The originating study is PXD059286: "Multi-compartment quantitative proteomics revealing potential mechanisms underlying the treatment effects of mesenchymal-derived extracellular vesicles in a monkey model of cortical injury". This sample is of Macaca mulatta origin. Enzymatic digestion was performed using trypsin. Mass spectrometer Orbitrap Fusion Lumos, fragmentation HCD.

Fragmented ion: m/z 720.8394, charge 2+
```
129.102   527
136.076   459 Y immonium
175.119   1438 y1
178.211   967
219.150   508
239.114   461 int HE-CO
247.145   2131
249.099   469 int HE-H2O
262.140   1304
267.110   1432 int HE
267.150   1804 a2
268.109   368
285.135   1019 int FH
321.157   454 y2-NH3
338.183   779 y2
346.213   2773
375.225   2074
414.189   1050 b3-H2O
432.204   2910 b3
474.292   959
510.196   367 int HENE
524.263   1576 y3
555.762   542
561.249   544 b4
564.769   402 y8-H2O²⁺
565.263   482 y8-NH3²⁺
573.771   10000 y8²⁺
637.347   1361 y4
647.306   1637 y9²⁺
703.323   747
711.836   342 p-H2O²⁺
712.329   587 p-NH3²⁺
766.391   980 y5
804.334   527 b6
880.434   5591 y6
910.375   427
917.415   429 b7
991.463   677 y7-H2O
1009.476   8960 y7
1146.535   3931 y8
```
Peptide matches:
1. FFHENEIWYR [0.99]
Mods: none
Molecular formula: C70H89N17O17
Error: +1.4 ppm
Measured neutral mass: 1439.664 Da
Residues the ladder does not order: none